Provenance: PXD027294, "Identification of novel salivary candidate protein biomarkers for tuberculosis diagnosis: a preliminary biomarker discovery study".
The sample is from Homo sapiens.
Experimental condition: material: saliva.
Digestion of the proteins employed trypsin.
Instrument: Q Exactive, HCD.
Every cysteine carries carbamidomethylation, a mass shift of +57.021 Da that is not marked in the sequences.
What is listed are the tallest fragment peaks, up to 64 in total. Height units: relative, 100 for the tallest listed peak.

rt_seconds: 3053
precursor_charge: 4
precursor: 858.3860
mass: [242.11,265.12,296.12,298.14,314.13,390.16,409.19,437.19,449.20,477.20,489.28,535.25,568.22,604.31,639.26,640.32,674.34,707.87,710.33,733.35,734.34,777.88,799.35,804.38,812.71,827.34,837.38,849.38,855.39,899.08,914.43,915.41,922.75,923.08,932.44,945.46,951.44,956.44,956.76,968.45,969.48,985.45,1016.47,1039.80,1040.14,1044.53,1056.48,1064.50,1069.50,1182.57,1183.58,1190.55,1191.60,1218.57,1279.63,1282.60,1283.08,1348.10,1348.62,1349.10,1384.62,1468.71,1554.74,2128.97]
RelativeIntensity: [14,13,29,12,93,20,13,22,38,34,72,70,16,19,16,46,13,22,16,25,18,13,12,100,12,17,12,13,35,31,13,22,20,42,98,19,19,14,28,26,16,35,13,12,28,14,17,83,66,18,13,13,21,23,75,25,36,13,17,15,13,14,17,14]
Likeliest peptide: SPEYSTAMGAGGGHPEAFESSTPLHQAEDSQVR
P(correct): 0.99
Elemental formula: C144H216N42O54S
Mass error: -0.5 ppm
Backbone bonds with an ion: 18 of 32
Protein: Alpha-2-macroglobulin-like protein 1 (A2ML1, A8K2U0)
Taxon: Homo sapiens
Assigned peaks: b(3)-H2O (296.12), internal-PEA (298.14), b(3) (314.13), internal-PEY (390.16), a(4) (449.20), b(4) (477.20), y(4) (489.28), y(9)++ (535.25), y(5) (604.31), y(11)++ (640.32), y(6) (733.35), y(14)++ (777.88), y(7) (804.38), y(23)+++ (812.71), y(25)+++ (855.39), y(26)+++ (899.08), y(8)-H2O (914.43), y(8)-NH3 (915.41), y(27)+++ (922.75), y(27)+++ iso1 (923.08), y(8) (932.44), y(17)++ (951.44), y(28)+++ (956.44), y(28)+++ iso1 (956.76), y(29)+++ (985.45), y(30)+++ (1039.80), y(30)+++ iso1 (1040.14), y(19)++ (1064.50), y(9) (1069.50), y(10) (1182.57), y(23)++ (1218.57), y(11) (1279.63), y(25)++ (1282.60), y(26)++ (1348.10), y(14) (1554.74)